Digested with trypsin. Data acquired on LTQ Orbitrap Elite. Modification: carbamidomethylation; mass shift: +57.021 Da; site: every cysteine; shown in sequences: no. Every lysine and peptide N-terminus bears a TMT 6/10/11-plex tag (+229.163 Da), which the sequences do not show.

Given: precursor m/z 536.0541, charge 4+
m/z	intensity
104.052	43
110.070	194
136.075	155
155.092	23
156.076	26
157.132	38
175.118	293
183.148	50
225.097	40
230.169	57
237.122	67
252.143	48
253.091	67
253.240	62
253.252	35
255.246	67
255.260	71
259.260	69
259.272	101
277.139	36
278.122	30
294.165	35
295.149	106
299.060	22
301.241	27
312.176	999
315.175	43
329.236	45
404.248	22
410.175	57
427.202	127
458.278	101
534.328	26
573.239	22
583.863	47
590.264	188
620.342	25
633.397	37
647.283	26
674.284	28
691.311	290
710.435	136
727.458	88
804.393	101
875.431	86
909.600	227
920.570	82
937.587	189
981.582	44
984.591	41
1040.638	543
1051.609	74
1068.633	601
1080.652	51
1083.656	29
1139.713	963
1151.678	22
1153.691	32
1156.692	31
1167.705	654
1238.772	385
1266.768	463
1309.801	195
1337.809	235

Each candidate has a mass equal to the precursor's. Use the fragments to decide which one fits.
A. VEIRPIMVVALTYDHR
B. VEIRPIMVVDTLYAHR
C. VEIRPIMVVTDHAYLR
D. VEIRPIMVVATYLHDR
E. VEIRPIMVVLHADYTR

VEIRPIMVVALTYDHR (A). Series b and y, matched ions: 14 for A, 10 for B, 9 for C, 12 for D and 9 for E.

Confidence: 0.99
Ion assignments:
y2	312.176
a8	1139.713
b8	1167.705
b7	1068.633
a7	1040.638
b9	1266.768
a9	1238.772
y1	175.118
y5	691.311
b10	1337.809
immonium H	110.070
y4	590.264
immonium Y	136.075
b4-NH3	710.435
y3	427.202
y2-NH3	295.149
b2	458.278
y6	804.393
b4	727.458
y7	875.431
b6-NH3	920.570
b7-NH3	1051.609
int. DH	253.091
tag ion	230.169
y3-NH3	410.175
b1	329.236
immonium M	104.052
int. DH-CO	225.097
y2-H2O	294.165
y5-NH3	674.284
a1	301.241
b5-NH3^2+	404.248
y4-NH3	573.239